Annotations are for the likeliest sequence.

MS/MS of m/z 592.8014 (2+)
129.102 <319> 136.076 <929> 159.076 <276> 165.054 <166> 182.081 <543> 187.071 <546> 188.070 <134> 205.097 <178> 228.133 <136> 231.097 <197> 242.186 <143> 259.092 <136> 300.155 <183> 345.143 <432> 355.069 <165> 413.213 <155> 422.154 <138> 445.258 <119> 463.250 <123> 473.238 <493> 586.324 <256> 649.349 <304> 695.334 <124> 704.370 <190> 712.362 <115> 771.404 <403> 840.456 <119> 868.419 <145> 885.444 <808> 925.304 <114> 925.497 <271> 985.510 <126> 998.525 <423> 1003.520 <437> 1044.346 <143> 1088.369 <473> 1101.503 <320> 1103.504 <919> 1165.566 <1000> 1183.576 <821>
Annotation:
136.08 immonium Y
159.08 a2
182.08 y1
187.07 b2
228.13 int(LN)
242.19 int(LK)
300.16 b3
345.14 y2
413.21 int(LNGQ)
473.24 y3
586.32 y4
695.33 b7-NH3
712.36 b7
771.40 y6
840.46 b8
868.42 y7-NH3
885.44 y7
985.51 b9-H2O
998.53 y8
1003.52 b9
Best match: GELNGQLKYY
Assignment confidence: 99%
Mods: none
Molecular formula: C54H81N13O17
Monoisotopic mass: 1183.5873 Da
Error: +0.8 ppm
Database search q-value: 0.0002
Protein: Sodium channel and clathrin linker 1 (SCLT1, Q96NL6)
Observed mass: 1183.588 Da

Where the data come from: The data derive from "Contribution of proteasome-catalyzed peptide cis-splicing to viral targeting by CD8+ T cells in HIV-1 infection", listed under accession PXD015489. Species of origin: Homo sapiens. Prep note: protease digestion skipped. For these measurements the instrument was Orbitrap Fusion Lumos.